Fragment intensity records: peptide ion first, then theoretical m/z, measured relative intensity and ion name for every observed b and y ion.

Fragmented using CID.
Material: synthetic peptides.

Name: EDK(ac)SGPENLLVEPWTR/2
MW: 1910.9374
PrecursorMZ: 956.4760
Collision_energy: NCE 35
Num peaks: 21
415.182 20 b3
502.214 10 b4
559.236 909 b5
688.341 999 y5
749.388 20 y13++
785.331 20 b7
787.410 280 y6
834.441 60 y14++
891.955 20 y15++
899.374 30 b8
900.494 240 y7
1012.458 80 b9
1013.578 70 y8
1125.542 90 b10
1127.621 60 y9
1224.611 360 b11
1353.653 470 b12
1410.738 120 y12
1497.770 90 y13
1636.785 20 b14
1737.833 20 b15

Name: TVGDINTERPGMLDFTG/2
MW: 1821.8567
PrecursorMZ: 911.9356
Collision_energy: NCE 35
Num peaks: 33
324.155 20 y3
373.172 30 b4
439.182 20 y4
486.256 50 b5
552.266 40 y5
600.299 40 b6
612.290 20 y11++
636.306 10 b12++
669.311 20 y12++
683.307 70 y6
692.848 40 b13++
701.346 40 b7
725.853 20 y13++
740.328 50 y7
750.362 190 b14++
783.367 30 y14++
811.878 340 y15++
823.896 480 b15++
830.389 80 b8
837.381 999 y8
861.412 40 y16++
874.420 360 b16++
986.490 849 b9
993.482 360 y9
1122.525 150 y10
1140.564 40 b11
1223.573 210 y11
1271.605 180 b12
1337.615 280 y12
1384.689 160 b13
1450.699 70 y13
1499.716 100 b14
1622.748 70 y15

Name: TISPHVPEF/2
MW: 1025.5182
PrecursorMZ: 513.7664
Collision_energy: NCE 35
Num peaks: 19
166.086 192 y1
215.139 262 b2
295.129 30 y2
302.171 40 b3
314.658 20 y5++
366.706 40 b7++
392.182 172 y3
399.224 30 b4
406.701 50 y7++
431.227 303 b8++
463.243 50 y8++
491.250 101 y4
536.283 20 b5
628.309 81 y5
635.351 131 b6
725.362 91 y6
732.404 40 b7
812.394 999 y7
861.446 282 b8